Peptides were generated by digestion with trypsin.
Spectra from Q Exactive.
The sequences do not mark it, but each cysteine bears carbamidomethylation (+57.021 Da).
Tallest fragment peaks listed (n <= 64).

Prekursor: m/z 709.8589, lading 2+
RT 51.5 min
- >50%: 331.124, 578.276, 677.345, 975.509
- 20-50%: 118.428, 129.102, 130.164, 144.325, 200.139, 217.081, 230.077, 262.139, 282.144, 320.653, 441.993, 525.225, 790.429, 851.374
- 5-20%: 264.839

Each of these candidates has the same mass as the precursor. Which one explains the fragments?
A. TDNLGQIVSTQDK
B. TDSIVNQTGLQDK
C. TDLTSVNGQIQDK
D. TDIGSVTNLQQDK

A, sequence TDNLGQIVSTQDK. Matched fragment ions of the b and y series: 7 for A, 2 for B, 2 for C and 2 for D.

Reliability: 99%
Matched peaks:
y2: 262.139
y5: 578.276
y6: 677.345
y7: 790.429
y9: 975.509
b2: 217.081
b3: 331.124
y1-H2O: 129.102
int. DN: 230.077